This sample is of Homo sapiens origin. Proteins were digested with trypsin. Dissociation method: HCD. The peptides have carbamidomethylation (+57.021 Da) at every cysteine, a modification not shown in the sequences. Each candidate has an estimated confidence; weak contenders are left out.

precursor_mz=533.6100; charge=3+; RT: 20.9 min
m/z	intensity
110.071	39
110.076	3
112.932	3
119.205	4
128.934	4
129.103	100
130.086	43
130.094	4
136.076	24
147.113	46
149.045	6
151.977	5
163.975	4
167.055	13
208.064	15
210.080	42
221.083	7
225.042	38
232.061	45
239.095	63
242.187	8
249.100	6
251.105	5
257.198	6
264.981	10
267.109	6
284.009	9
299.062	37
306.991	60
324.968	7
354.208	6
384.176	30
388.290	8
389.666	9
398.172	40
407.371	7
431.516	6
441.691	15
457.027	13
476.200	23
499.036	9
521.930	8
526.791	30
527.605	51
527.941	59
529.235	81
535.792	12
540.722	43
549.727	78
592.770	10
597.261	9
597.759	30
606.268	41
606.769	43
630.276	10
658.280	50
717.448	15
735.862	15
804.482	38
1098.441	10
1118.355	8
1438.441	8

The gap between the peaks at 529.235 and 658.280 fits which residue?
The two peaks differ by 129.045; this matches glutamate (E), residue mass 129.043.

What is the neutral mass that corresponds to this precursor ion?
Multiplying (m/z − 1.00728) by 3 gives a neutral mass of 1597.808 Da.

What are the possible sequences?
QREDEHSSELLKK
Confidence: 0.99
Alternative assignments: none

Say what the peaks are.
110.071 (imm. H), 129.103 (y1-H2O), 130.086 (y1-NH3), 147.113 (y1), 242.187 (internal LK), 249.100 (internal EH-H2O), 257.198 (y2-H2O), 267.109 (internal EH), 388.290 (y3), 398.172 (b6(2+)), 441.691 (b7(2+)), 476.200 (b8-H2O(2+)), 526.791 (y9-H2O(2+)), 527.605 (precursor-H2O(3+)), 527.941 (precursor-NH3(3+)), 529.235 (b4), 535.792 (y9(2+)), 540.722 (b9-H2O(2+)), 549.727 (b9(2+)), 597.261 (b10-H2O(2+)), 597.759 (b10-NH3(2+)), 606.268 (b10(2+)), 606.769 (b10(2+)+i), 658.280 (b5), 717.448 (y6), 804.482 (y7), 1098.441 (b9)